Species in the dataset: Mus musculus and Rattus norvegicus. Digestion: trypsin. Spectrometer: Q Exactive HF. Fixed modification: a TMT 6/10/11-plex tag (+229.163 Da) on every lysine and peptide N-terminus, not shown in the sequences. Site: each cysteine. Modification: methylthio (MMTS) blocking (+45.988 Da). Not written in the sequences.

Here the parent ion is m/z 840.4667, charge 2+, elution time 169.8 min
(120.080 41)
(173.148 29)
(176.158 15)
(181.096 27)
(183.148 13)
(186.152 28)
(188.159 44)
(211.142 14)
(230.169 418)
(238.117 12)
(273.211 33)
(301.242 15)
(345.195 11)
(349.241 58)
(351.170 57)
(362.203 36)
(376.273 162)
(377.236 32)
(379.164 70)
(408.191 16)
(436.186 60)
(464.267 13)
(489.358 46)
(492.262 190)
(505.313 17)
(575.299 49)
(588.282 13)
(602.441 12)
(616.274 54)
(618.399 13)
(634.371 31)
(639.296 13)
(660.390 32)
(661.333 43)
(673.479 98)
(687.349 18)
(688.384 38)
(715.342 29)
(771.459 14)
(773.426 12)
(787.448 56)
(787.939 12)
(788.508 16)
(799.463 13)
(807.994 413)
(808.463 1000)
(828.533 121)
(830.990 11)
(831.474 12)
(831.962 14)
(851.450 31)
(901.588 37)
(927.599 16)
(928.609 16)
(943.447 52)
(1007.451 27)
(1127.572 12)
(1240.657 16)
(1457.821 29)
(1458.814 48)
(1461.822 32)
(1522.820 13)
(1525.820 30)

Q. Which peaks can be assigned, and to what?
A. 230.169 is cleaved tag, 351.170 is a1, 376.273 is y1, 379.164 is b1, 408.191 is a2, 436.186 is b2, 489.358 is y2, 602.441 is y3, 616.274 is b4-CH4SO, 673.479 is y4, 715.342 is b5-CH4SO, 788.508 is y5, 808.463 is p-CH4SO 2+, 901.588 is y6, 943.447 is b7-CH4SO, 1007.451 is b7, 1127.572 is b9-CH4SO, 1240.657 is b10-CH4SO

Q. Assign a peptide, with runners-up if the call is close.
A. CGPM(ox)VLDALIK (near certain)

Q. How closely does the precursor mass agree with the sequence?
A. That is an error of -2.2 ppm, since the calculated m/z is 840.4686.

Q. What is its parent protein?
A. Succinate dehydrogenase [ubiquinone] iron-sulfur subunit, mitochondrial (Sdhb, Q9CQA3, Mus musculus), residues 70 to 80 (shared; other genes: 2).